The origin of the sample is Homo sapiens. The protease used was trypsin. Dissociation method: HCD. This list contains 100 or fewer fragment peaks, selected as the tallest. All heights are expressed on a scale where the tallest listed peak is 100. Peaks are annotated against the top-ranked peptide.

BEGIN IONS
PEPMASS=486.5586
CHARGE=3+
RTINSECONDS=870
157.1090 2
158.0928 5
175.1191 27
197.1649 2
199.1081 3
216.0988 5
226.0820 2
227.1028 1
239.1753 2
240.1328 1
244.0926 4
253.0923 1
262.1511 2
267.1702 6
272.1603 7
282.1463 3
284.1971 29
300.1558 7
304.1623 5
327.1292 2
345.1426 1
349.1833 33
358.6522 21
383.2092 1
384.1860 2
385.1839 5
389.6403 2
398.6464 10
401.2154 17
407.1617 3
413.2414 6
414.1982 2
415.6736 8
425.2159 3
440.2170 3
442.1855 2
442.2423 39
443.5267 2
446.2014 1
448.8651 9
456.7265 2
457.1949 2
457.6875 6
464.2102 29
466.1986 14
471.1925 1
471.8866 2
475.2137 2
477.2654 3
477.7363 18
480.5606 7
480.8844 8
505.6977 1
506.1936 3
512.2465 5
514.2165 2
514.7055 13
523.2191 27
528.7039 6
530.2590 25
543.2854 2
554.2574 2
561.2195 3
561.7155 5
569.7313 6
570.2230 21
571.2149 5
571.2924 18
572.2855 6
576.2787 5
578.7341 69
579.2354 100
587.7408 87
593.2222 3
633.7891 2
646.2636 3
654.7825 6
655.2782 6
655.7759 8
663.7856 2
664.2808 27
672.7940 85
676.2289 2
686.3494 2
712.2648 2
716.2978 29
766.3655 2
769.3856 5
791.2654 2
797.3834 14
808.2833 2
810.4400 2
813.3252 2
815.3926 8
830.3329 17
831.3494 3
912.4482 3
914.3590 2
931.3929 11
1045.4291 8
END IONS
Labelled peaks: 175.12: y1 +R, 262.15: y2 +S, 349.18: y3 +S, 464.21: y4 +D, 579.24: y5 +D, 716.30: y6 +H, 358.65: y6 2+, 830.33: y7 +N, 415.67: y7 2+, 931.39: y8 +T, 466.20: y8 2+, 1045.43: y9 +N, 523.22: y9 2+, 587.74: y10 2+ +E, 284.20: b2 +(+42.01)-LK, 413.24: b3 +E, 440.22: b7 2+, 157.11: y1-H2O, 158.09: y1-NH3, 446.20: y4-H2O, 407.16: y7-NH3 2+, 914.36: y8-NH3, 457.19: y8-H2O 2+, 457.69: y8-NH3 2+, 514.22: y9-H2O 2+, 514.71: y9-NH3 2+, 578.73: y10-H2O 2+, 267.17: b2-NH3, 480.56: parent-H2O 3+, 480.88: parent-NH3 3+, 216.10: internal NT, 226.08: internal EN-H2O, 244.09: internal EN, 253.09: internal HD, 327.13: internal ENT-H2O, 345.14: internal ENT
Proposed sequence: (+42.01)-LKENTNHDDSSR
Certainty: 75%
Competing matches: LK(+42.01)ENTNHDDSSR [25%]
The peaks do not settle the modification site.
Protein: Chromodomain-helicase-DNA-binding protein 1 (CHD1, O14646)
Observed mass: 1456.654 Da